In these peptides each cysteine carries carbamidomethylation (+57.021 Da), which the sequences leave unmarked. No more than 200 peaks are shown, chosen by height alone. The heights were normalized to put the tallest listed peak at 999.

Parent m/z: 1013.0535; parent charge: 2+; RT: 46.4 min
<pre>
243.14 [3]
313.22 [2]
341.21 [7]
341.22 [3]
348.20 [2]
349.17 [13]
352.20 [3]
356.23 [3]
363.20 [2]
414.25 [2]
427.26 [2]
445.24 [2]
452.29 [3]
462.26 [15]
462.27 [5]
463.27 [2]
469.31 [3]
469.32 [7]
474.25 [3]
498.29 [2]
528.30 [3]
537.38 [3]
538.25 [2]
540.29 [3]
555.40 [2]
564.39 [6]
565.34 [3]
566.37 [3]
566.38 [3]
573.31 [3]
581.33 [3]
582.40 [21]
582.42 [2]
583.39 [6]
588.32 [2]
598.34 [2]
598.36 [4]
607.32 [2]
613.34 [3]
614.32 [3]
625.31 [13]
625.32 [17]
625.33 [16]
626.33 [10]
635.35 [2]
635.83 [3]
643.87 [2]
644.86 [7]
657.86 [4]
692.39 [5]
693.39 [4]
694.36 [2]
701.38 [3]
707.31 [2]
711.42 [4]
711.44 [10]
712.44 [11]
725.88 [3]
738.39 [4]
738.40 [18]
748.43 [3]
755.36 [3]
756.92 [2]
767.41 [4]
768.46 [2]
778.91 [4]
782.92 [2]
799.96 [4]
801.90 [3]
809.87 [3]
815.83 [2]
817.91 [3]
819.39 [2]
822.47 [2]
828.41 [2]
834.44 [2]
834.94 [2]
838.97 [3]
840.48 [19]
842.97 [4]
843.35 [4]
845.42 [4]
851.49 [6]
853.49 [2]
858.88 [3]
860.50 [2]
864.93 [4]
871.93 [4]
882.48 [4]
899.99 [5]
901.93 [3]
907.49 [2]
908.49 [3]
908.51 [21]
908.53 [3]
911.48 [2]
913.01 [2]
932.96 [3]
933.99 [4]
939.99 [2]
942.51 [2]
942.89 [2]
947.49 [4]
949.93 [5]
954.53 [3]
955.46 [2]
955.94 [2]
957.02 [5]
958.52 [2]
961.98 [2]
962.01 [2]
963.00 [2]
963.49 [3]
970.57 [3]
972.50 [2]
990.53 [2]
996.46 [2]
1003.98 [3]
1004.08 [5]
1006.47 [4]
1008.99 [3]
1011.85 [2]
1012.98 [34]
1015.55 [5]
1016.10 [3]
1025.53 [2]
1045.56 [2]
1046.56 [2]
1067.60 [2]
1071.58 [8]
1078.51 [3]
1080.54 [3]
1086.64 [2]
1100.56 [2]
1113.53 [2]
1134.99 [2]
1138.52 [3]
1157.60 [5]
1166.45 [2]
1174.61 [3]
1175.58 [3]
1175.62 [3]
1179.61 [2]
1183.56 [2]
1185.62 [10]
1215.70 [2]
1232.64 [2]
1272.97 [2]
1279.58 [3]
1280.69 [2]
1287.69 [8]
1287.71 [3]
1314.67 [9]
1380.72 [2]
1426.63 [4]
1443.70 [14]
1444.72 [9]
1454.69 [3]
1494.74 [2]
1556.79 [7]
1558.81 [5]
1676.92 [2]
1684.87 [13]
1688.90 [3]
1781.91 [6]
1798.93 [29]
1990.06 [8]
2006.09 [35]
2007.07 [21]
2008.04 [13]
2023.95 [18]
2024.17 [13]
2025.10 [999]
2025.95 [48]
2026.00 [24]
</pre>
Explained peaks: 2025.10: precursor; 1798.93: y15; 908.51: y8; 582.40: b5; 840.48: b7; 738.40: y6; 625.32: y5; 462.26: y4; 1443.70: y12; 1684.87: y14; 349.17: y3; 1185.62: y10; 711.44: b6; 1444.72: y12 isotope; 1314.67: y11; 1071.58: y9; 1287.69: b11; 1556.79: y13; 1781.91: y15-NH3; 564.39: b5-H2O; 851.49: y7; 1157.60: b10-NH3; 692.39: b12-NH3 2+; 882.48: b15 2+; 469.31: b4; 635.83: b11-NH3 2+; 341.22: b3; 954.53: b8; 452.29: b4-NH3; 838.97: b14 2+; 1175.62: b10 isotope; 1174.61: b10; 939.99: b16 2+; 313.22: a3; 1676.92: b14; 607.32: y5-H2O; 635.35: b11-H2O 2+; 834.44: y14-NH3 2+; 1100.56: b9-NH3; 822.47: b7-H2O
Likeliest peptide: ILNKLEENYGLLYLSDK [probable]
Molecular formula: C93H149N21O29; Share of listed intensity explained: 68%; Backbone bonds with an ion: 15 of 16; Species: Chryseobacterium nematophagum; Observed mass: 2024.092 Da; Residues whose order the peaks leave open: none

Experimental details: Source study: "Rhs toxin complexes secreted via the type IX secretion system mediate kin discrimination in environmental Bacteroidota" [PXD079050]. Sample from Chryseobacterium nematophagum. Experimental condition: material: culture supernatant (secreted proteins); time: overnight culture; extract: TCA precipitation. Protease for the digest: trypsin. Data were collected on timsTOF HT.